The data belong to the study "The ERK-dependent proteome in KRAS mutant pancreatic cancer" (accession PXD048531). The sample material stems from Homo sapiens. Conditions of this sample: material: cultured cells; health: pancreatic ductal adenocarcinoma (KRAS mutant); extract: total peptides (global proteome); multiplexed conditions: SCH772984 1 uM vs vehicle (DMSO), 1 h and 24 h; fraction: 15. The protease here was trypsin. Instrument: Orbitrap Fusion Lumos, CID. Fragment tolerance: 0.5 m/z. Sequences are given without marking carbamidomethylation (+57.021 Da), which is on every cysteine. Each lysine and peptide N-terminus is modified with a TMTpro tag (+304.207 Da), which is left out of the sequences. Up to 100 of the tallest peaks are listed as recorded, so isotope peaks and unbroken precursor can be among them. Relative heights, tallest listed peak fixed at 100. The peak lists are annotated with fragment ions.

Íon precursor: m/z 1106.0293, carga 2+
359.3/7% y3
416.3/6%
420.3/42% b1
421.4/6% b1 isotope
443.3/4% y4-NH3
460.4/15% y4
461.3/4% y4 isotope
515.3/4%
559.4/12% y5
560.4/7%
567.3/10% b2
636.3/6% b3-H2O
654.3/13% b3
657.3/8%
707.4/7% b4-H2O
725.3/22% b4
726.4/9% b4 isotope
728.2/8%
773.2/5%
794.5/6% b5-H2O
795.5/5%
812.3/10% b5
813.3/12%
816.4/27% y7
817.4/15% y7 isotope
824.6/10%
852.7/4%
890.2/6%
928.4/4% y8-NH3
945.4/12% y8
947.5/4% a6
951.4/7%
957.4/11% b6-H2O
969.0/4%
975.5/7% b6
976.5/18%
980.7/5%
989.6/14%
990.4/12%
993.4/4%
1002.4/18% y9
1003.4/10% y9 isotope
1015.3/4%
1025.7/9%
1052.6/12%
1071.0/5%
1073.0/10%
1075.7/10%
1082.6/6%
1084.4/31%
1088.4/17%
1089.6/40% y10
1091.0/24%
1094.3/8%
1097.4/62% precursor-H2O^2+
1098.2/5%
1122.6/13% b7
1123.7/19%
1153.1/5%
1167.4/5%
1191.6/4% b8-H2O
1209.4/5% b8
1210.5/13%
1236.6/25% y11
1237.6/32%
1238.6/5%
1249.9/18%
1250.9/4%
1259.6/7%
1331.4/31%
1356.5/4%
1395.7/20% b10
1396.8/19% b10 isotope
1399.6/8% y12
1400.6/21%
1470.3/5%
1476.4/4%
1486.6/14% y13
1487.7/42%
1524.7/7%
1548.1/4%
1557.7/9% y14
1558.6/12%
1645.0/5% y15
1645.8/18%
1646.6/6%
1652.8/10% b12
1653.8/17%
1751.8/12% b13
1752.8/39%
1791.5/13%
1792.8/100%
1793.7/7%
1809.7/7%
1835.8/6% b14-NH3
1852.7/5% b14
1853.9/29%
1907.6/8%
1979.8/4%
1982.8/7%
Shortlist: {"DFSASYFSGEQEVTPSR": "99%"}
Molecular formula: C91[13C]7H144N22[15N]2O34
Calculated monoisotopic mass: 2210.0452 Da
Error: -0.5 ppm
Intensity explained: 41%
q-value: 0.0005
Protein: Centromere protein F (CENPF, P49454)
Location: 240-256
Protein's organism: Homo sapiens
Order taken from the database: Q11-E12, P15-R17